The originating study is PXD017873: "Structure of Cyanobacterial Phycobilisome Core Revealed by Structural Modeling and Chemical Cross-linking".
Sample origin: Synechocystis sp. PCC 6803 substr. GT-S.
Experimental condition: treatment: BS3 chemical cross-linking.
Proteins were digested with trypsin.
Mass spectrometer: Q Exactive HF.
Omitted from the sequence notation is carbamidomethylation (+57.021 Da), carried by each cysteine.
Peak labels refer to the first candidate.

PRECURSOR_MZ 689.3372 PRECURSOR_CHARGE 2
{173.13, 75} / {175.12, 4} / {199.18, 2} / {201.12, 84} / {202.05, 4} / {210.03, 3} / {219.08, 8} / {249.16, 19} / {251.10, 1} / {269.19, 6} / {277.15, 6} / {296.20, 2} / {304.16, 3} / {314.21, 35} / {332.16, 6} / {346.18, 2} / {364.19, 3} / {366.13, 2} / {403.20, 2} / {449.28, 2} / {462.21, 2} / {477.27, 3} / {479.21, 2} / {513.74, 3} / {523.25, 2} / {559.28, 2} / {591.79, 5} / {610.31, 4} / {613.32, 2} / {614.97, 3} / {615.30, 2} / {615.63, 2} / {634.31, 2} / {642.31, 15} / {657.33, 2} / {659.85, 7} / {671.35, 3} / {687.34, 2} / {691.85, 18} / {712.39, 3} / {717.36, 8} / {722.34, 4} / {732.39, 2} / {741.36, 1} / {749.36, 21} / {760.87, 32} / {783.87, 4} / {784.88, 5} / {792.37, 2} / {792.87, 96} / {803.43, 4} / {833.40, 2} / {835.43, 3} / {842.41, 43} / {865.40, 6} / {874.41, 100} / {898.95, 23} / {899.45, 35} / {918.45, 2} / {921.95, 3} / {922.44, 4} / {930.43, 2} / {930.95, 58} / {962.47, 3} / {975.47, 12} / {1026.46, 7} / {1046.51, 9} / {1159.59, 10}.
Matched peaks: 175.12 -> y1, 219.08 -> b2, 304.16 -> y2, 332.16 -> b3, 403.20 -> b4, 657.33 -> p-CH4SO(2+), 732.39 -> y6, 803.43 -> y7, 918.45 -> y8, 975.47 -> y9, 1046.51 -> y10, 1159.59 -> y11
Interpretation: AM[Oxidation]LAGDASILDER
Confidence: highly likely
Runners-up: none
Mods: oxidation on M2
Chemical formula: C56H96N16O22S
Precursor mass error: -0.5 ppm
Cleavages seen: 8 of 12
Protein match: Allophycocyanin beta chain (apcB, Q01952)
Position in protein: 95-107
Precursor neutral mass: 1376.660 Da
Cleavage: one end was not made by the enzyme
Order not fixed by the main ion series: A1-M2, S8-D11